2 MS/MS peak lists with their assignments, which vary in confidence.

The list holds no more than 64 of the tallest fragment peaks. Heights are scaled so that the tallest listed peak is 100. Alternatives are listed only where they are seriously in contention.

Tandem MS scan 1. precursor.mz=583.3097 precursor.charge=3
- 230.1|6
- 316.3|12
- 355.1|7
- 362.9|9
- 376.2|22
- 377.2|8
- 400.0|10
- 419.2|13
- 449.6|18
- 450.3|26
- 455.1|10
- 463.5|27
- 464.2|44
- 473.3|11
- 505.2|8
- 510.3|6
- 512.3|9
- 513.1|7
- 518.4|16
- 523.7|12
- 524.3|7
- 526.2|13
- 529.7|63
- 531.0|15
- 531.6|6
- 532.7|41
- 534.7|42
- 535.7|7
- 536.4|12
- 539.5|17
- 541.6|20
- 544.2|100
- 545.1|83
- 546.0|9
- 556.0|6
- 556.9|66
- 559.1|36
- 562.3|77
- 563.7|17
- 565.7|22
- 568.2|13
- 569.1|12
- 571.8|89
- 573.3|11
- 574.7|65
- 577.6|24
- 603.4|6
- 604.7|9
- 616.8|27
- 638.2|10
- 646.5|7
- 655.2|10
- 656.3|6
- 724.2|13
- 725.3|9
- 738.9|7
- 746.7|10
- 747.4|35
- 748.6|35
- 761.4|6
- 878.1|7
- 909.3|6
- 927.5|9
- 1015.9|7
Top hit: (+229.16)-EGRPQEPT(+79.97)PAK(+229.16)
Match probability: 95%
Mods: a TMT 6/10/11-plex tag on the N-terminus, phosphorylation on T8 and a TMT 6/10/11-plex tag on K11
Elemental formula: C67[13C]8H125N18[15N]2O25P
Calculated monoisotopic mass: 1746.9071 Da
Precursor mass error: +0.1 ppm
From protein: Serine/arginine repetitive matrix protein 2 (Srrm2, Q8BTI8)
Position in protein: 2546-2556
Ion assignments:
- 230.1|6 ?
- 316.3|12 ?
- 355.1|7 ?
- 362.9|9 y5-98^2+ or y4^2+
- 376.2|22 y1
- 377.2|8 ?
- 400.0|10 ?
- 419.2|13 ?
- 449.6|18 ?
- 450.3|26 ?
- 455.1|10 ?
- 463.5|27 b6^2+
- 464.2|44 ?
- 473.3|11 ?
- 505.2|8 ?
- 510.3|6 ?
- 512.3|9 b7^2+
- 513.1|7 ?
- 518.4|16 ?
- 523.7|12 ?
- 524.3|7 ?
- 526.2|13 y3-18
- 529.7|63 ?
- 531.0|15 ?
- 531.6|6 ?
- 532.7|41 ?
- 534.7|42 ?
- 535.7|7 ?
- 536.4|12 ?
- 539.5|17 ?
- 541.6|20 ?
- 544.2|100 y3 or a3
- 545.1|83 ?
- 546.0|9 ?
- 556.0|6 ?
- 556.9|66 ?
- 559.1|36 ?
- 562.3|77 ?
- 563.7|17 ?
- 565.7|22 ?
- 568.2|13 ?
- 569.1|12 ?
- 571.8|89 ?
- 573.3|11 ?
- 574.7|65 ?
- 577.6|24 ?
- 603.4|6 ?
- 604.7|9 ?
- 616.8|27 ?
- 638.2|10 ?
- 646.5|7 y10-98^2+
- 655.2|10 ?
- 656.3|6 ?
- 724.2|13 y5-98
- 725.3|9 ?
- 738.9|7 ?
- 746.7|10 ?
- 747.4|35 ?
- 748.6|35 ?
- 761.4|6 ?
- 878.1|7 ?
- 909.3|6 b6-17
- 927.5|9 ?
- 1015.9|7 ?

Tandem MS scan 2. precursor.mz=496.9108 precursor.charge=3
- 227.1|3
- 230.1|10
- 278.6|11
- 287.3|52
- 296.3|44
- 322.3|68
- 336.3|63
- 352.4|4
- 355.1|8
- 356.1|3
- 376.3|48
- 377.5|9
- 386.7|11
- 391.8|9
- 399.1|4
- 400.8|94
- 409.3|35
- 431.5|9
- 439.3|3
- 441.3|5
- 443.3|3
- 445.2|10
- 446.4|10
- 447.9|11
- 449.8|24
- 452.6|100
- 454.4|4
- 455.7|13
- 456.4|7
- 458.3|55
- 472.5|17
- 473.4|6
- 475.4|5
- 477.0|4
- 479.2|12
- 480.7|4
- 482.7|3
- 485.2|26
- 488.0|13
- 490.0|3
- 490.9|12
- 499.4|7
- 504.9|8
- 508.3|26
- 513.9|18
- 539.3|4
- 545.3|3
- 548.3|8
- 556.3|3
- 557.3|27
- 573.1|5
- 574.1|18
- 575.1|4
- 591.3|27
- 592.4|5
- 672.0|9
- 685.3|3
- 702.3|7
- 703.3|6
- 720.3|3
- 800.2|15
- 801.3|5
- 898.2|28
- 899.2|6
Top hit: (+229.16)-SGMS(+79.97)PEQSK(+229.16)
Match probability: 55%
Alternative assignments: (+229.16)-S(+79.97)GMSPEQSK(+229.16) 40%
From protein: Serine/arginine repetitive matrix protein 2 (Srrm2, Q8BTI8)
Position in protein: 1094-1102
Ion assignments (first sequence):
- 227.1|3 ?
- 230.1|10 ?
- 278.6|11 ?
- 287.3|52 ?
- 296.3|44 y3^2+
- 322.3|68 ?
- 336.3|63 b5-98^2+
- 352.4|4 ?
- 355.1|8 ?
- 356.1|3 ?
- 376.3|48 y1
- 377.5|9 ?
- 386.7|11 ?
- 391.8|9 ?
- 399.1|4 ?
- 400.8|94 b6-98^2+
- 409.3|35 y5^2+
- 431.5|9 ?
- 439.3|3 ?
- 441.3|5 ?
- 443.3|3 ?
- 445.2|10 ?
- 446.4|10 ?
- 447.9|11 ?
- 449.8|24 b6^2+
- 452.6|100 ?
- 454.4|4 ?
- 455.7|13 ?
- 456.4|7 ?
- 458.3|55 ?
- 472.5|17 ?
- 473.4|6 ?
- 475.4|5 ?
- 477.0|4 ?
- 479.2|12 ?
- 480.7|4 ?
- 482.7|3 ?
- 485.2|26 ?
- 488.0|13 ?
- 490.0|3 ?
- 490.9|12 p-18^3+
- 499.4|7 ?
- 504.9|8 ?
- 508.3|26 b8-98^2+
- 513.9|18 b7^2+
- 539.3|4 ?
- 545.3|3 ?
- 548.3|8 ?
- 556.3|3 ?
- 557.3|27 b8^2+
- 573.1|5 ?
- 574.1|18 ?
- 575.1|4 ?
- 591.3|27 y3
- 592.4|5 y3 13C
- 672.0|9 ?
- 685.3|3 ?
- 702.3|7 ?
- 703.3|6 ?
- 720.3|3 y4
- 800.2|15 ?
- 801.3|5 ?
- 898.2|28 b6
- 899.2|6 b6 13C

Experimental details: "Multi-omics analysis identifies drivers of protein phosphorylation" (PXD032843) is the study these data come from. The biological source of the sample is Mus musculus. The study asks which genetic factors drive protein phosphorylation across genetically diverse mice. Heart, kidney and liver from one male and one female mouse of each of 58 Collaborative Cross strains were profiled for proteins, phosphopeptides and transcripts. Phosphorylation QTL were mapped and mediation analysis identified kinases and other regulators. Each run is a TMT multiplex of many mice. Conditions of this sample: strain: Collaborative Cross strains (mixed in multiplex); material: liver; treatment: fasted 6 hours; extract: Fe-NTA phosphopeptide enrichment; multiplexed samples: male and female mice of 58 Collaborative Cross strains plus pooled reference. Proteins were subjected to digestion with trypsin. Which fragmentation method? CID. Fragment tolerance: 0.5 m/z.